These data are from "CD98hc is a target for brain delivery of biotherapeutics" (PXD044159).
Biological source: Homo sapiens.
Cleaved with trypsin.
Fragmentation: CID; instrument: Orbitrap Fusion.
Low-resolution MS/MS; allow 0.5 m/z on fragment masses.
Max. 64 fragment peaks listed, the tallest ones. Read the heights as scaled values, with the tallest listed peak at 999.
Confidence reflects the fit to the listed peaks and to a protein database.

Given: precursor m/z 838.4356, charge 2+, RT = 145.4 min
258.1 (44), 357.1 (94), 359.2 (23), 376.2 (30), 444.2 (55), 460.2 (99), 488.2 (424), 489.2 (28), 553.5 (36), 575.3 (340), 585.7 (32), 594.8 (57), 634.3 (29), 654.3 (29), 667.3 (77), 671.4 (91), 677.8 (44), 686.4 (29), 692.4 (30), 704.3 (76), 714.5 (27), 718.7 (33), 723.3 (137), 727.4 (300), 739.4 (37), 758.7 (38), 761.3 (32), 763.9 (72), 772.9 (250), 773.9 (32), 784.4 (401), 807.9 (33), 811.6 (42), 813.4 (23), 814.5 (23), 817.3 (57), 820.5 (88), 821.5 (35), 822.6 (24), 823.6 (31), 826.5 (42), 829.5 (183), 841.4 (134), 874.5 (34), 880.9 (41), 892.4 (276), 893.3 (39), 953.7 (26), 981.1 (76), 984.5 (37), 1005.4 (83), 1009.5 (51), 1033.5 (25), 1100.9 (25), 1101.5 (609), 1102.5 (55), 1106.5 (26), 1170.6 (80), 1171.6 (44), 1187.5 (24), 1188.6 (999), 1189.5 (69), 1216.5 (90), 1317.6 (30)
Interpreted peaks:
488.2 → y4
575.3 → y5
892.4 → y8
1005.4 → y9
1216.5 → y11
1317.6 → y12
359.2 → b1
460.2 → b2
671.4 → b4
784.4 → b5
841.4 → b6
1101.5 → b8
1188.6 → b9
817.3 → y7-H2O
654.3 → b4-NH3
823.6 → b6-H2O
1170.6 → b9-H2O
813.4 → a6
829.5 → precursor-H2O++
489.2 → y4 13C
893.3 → y8 13C
1189.5 → b9 13C
Suggested sequence: (+229.16)-ETPNLGPYSPC(+57.02)VL, probability 0.99
Precursor mass error: +4.6 ppm
Matched intensity: 64%
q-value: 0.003
Source protein: Laminin subunit gamma-1 (LAMC1, P11047)
Protein's organism: Homo sapiens
Peptide ends: one end was not made by the enzyme
Order not shown by the fragments: P3-N4, P7-Y8, P10-L13